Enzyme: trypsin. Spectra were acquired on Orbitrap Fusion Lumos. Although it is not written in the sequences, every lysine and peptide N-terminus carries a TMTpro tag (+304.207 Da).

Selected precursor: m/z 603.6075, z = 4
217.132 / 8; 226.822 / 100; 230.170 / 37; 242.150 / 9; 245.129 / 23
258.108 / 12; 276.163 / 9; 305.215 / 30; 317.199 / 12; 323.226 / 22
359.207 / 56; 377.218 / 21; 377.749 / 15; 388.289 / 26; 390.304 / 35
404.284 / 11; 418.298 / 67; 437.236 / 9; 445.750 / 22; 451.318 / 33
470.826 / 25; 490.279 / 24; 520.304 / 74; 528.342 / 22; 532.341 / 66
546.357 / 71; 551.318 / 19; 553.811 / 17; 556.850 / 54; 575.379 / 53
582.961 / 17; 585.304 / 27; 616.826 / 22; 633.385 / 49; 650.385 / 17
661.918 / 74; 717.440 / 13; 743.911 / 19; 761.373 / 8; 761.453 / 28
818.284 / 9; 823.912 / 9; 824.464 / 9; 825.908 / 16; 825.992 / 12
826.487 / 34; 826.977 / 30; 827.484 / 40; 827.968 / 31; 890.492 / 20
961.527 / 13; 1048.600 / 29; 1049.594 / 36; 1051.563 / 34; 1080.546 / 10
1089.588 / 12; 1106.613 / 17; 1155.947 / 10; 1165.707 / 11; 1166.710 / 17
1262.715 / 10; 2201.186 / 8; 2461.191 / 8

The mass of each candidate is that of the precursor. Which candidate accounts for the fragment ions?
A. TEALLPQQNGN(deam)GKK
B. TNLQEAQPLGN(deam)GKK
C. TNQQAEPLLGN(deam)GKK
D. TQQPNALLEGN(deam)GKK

Answer: B

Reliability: near certain
Ions assigned: {"451.318": "y1", "470.826": "y3++", "528.342": "y4++", "556.850": "y5++", "661.918": "y7++", "825.992": "y10++", "520.304": "b2", "633.385": "b3", "761.453": "b4", "890.492": "b5", "961.527": "b6", "1089.588": "b7", "717.440": "y8-NH3++", "305.215": "tag ion"}